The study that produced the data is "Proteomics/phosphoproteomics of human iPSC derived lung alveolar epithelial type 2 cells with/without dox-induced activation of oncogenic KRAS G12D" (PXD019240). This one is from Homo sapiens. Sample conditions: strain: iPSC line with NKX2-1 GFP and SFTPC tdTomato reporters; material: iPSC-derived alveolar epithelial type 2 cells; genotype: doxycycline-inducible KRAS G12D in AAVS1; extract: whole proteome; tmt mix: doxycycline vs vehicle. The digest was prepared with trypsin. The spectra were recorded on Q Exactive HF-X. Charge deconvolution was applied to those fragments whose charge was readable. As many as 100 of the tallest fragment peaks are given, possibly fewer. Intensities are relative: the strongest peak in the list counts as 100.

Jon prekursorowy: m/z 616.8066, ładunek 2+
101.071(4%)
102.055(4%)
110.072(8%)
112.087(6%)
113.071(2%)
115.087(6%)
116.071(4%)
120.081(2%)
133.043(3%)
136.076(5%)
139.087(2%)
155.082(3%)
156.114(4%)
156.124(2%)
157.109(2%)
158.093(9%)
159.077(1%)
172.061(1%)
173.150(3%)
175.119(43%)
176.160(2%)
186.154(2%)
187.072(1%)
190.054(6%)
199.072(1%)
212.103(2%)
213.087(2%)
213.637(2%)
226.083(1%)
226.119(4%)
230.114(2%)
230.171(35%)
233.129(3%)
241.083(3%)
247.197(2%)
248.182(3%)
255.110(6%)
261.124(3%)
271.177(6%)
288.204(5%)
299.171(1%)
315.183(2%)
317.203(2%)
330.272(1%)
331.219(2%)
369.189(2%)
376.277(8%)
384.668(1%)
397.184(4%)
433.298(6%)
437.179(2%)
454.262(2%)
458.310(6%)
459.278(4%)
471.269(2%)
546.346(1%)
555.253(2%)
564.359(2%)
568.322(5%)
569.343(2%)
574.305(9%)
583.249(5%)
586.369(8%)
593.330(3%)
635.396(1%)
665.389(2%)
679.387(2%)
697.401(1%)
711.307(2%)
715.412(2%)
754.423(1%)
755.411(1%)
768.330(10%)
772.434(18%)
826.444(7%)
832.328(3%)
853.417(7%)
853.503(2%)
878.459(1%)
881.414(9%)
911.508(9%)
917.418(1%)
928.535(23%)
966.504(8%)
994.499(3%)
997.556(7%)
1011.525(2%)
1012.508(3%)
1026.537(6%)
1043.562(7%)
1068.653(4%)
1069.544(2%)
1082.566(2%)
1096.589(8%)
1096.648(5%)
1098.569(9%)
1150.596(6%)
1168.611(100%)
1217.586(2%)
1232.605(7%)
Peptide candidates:
- (ac)-M(ox)DRGEQGLLR (0.99)
Elemental formula: C49H85N17O18S
Calculated mass: 1231.5979 Da
Explained intensity: 38%
Bonds covered: 9 of 9
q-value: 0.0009
Measured neutral mass: 1231.599 Da
Order not shown by the fragments: none
Assignments: 175.119 -> y1; 928.535 -> y8; 772.434 -> y7; 768.330 -> b7-CH4SO; 158.093 -> y1-NH3; 881.414 -> b8-CH4SO; 911.508 -> y8-NH3; 586.369 -> y5; 1043.562 -> y9; 1232.605 -> p; 112.087 -> immonium R-NH3; 458.310 -> y4; 1026.537 -> y9-NH3; 271.177 -> y2-NH3; 190.054 -> b1; 583.249 -> b5-CH4SO; 288.204 -> y2; 101.071 -> immonium Q; 102.055 -> immonium E; 397.184 -> b3-CH4SO; 241.083 -> b2-CH4SO; 994.499 -> b9-CH4SO; 832.328 -> b7; 715.412 -> y6; 711.307 -> b6-CH4SO; 157.109 -> y1-H2O; 569.343 -> y5-NH3; 299.171 -> internal QGL; 755.411 -> y7-NH3; 697.401 -> y6-H2O; 754.423 -> y7-H2O